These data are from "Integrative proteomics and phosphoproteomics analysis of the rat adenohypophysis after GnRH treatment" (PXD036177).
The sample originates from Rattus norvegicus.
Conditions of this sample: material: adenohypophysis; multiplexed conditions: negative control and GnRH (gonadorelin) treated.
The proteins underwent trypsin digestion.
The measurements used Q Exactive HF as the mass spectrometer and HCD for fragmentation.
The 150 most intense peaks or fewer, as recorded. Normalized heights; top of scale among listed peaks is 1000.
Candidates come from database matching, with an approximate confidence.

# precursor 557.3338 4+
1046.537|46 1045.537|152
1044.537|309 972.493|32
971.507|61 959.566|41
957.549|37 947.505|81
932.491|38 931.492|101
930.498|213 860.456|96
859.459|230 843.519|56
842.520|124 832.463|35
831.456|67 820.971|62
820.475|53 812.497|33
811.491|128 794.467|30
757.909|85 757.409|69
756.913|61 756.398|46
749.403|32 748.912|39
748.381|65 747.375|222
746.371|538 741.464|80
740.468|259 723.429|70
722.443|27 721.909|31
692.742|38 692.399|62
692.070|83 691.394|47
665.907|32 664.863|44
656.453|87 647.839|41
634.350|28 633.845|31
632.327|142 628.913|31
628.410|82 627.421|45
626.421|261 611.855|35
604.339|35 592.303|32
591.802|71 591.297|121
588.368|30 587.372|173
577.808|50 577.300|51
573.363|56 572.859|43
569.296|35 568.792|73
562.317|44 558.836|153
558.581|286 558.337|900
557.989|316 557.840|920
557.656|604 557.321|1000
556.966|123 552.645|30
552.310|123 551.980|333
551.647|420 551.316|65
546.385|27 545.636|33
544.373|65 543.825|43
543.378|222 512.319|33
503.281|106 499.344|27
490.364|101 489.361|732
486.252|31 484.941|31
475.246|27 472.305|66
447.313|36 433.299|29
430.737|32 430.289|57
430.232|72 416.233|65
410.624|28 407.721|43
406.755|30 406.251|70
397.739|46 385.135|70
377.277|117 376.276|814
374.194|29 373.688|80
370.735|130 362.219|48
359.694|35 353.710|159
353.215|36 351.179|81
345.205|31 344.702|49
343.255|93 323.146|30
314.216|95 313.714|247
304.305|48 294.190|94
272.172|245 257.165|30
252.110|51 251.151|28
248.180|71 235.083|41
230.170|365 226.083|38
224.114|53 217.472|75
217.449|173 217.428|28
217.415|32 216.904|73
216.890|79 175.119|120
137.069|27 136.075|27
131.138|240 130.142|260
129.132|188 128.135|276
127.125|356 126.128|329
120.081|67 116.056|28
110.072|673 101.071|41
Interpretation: (tmt)-SLLIQNK(tmt)PGDDPNK(tmt)
Confidence: almost certain
PTMs: a TMT 6/10/11-plex tag on the N-terminus, a TMT 6/10/11-plex tag on K7 and a TMT 6/10/11-plex tag on K14; Molecular formula: C90[13C]12H171N22[15N]3O29; Calculated monoisotopic mass: 2225.2988 Da; Precursor mass error: +3.3 ppm; Explained intensity: 21%; Cleavages seen: 7 of 13; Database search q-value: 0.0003; Stretches of unproven order: S1-L2, N6-K7, P8-D11, P12-N13
Interpreted peaks: imm Q at 101.071, reporter at 126.128, reporter at 127.125, reporter at 128.135, reporter at 129.132, reporter at 130.142, reporter at 131.138, cleaved tag at 230.170, y3 2+ at 294.190, y1 at 376.276, y1 isotope at 377.277, b2 at 430.289, y2-H2O at 472.305, y7 2+ at 486.252, b3 at 543.378, y3 at 587.372, b7 2+ at 628.410, b7 2+ isotope at 628.913, b4 at 656.453, y9 2+ at 721.909, b11 2+ at 820.475, b11 2+ isotope at 820.971, y7 at 971.507
Probably co-isolated: (tmt)-LC(cam)ENIANHLK(tmt) (3+), giving y2 at 489.361, y3 at 626.421, b3 at 632.327, b4 at 746.371, b5 at 859.459, b6 at 930.498, b7 at 1044.537